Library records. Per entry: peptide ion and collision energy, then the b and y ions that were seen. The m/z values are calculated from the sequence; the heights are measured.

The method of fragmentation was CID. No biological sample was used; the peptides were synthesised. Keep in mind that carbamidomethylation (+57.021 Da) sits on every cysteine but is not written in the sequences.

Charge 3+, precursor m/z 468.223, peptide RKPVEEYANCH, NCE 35
156.077; 43 y1
305.687; 21 b5²⁺
316.107; 43 y2
332.629; 43 y5²⁺
370.208; 213 b6²⁺
397.150; 43 y6²⁺
430.150; 149 y3
451.740; 106 b7²⁺
481.325; 64 b4
487.259; 43 b8²⁺
501.187; 191 y4
544.280; 64 b9²⁺
559.732; 999 y9²⁺
610.367; 106 b5
623.780; 744 y10²⁺
664.251; 170 y5
739.410; 85 b6
793.293; 64 y6

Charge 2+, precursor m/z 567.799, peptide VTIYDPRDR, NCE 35
175.119; 120 y1
201.123; 40 b2
272.154; 819 y4²⁺
290.146; 30 y2
314.207; 30 b3
329.667; 20 y5²⁺
411.199; 110 y6²⁺
446.247; 60 y3
467.741; 230 y7²⁺
477.271; 60 b4
480.743; 20 b8²⁺
518.265; 160 y8²⁺
543.300; 999 y4
592.298; 280 b5
658.327; 80 y5
821.390; 100 y6
845.452; 20 b7
934.474; 20 y7
960.479; 250 b8

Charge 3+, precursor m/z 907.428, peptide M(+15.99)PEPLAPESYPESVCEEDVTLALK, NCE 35
260.197; 25 y2
331.234; 87 y3
374.138; 25 b3
444.318; 75 y4
545.366; 200 y5
584.275; 62 b5
589.292; 162 y10²⁺
638.826; 25 y11²⁺
644.434; 112 y6
655.312; 462 b6
682.342; 62 y12²⁺
746.864; 12 y13²⁺
752.365; 12 b7
759.461; 112 y7
795.390; 999 y14²⁺
876.922; 137 y15²⁺
881.407; 162 b8
888.504; 250 y8
968.439; 112 b9
1017.546; 225 y9
1033.485; 212 y18²⁺
1069.004; 125 y19²⁺
1125.546; 37 y20²⁺
1131.503; 949 b10
1174.072; 125 y21²⁺
1177.577; 749 y10
1228.555; 12 b11
1238.594; 62 y22²⁺
1276.645; 62 y11
1287.120; 50 y23²⁺
1357.598; 87 b12
1363.677; 25 y12
1444.630; 25 b13
1543.698; 162 b14
1589.773; 100 y14

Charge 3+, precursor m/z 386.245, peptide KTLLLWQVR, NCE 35
175.119; 70 y1
201.627; 80 y3²⁺
228.663; 10 b4²⁺
230.150; 20 b2
274.187; 350 y2
285.205; 220 b5²⁺
294.666; 999 y4²⁺
343.234; 100 b3
351.208; 230 y5²⁺
378.244; 599 b6²⁺
402.246; 869 y3
407.750; 30 y6²⁺
442.274; 270 b7²⁺
456.318; 769 b4
491.808; 40 b8²⁺
514.816; 10 y8²⁺
569.402; 819 b5
588.325; 669 y4
701.409; 20 y5
755.481; 60 b6

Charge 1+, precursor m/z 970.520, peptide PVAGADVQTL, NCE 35
325.187; 30 b4
361.208; 40 y3
396.224; 200 b5
460.277; 10 y4
511.251; 799 b6
575.304; 30 y5
610.320; 789 b7
646.341; 30 y6
703.362; 100 y7
738.378; 999 b8
774.399; 460 y8
839.426; 759 b9
873.468; 40 y9

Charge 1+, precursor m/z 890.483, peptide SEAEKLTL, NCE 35
288.119; 40 b3
417.162; 230 b4
474.329; 70 y4
545.257; 230 b5
603.371; 40 y5
658.341; 999 b6
674.408; 110 y6
759.388; 689 b7

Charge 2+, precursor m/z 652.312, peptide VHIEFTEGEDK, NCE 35
237.135; 300 b2
262.140; 40 y2
350.219; 200 b3
448.204; 60 y4
479.261; 60 b4
577.246; 30 y5
602.778; 460 y10²⁺
626.330; 50 b5
678.294; 60 y6
727.377; 10 b6
825.362; 160 y7
856.420; 40 b7
913.441; 10 b8
954.405; 460 y8
1042.484; 80 b9
1067.489; 999 y9
1157.511; 40 b10

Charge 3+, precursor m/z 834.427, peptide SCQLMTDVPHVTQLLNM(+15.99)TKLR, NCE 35
248.070; 20 b2
288.203; 20 y2
376.129; 70 b3
446.258; 20 y7²⁺
489.213; 160 b4
517.346; 20 y4
566.829; 30 y9²⁺
585.258; 60 b10²⁺
617.353; 70 y10²⁺
620.253; 90 b5
634.792; 20 b11²⁺
664.381; 40 y5
666.887; 20 y11²⁺
685.316; 50 b12²⁺
721.301; 130 b6
735.417; 170 y12²⁺
749.345; 70 b13²⁺
778.424; 120 y6
783.943; 430 y13²⁺
805.887; 90 b14²⁺
891.508; 390 y7
919.450; 20 b16²⁺
935.396; 90 b8
941.514; 989 y16²⁺
992.968; 20 b17²⁺
1004.592; 30 y8
1007.035; 999 y17²⁺
1032.449; 20 b9
1063.577; 589 y18²⁺
1107.539; 40 b19²⁺
1127.606; 390 y19²⁺
1132.651; 30 y9
1164.081; 40 b20²⁺
1169.508; 60 b10
1233.698; 30 y10
1369.624; 20 b12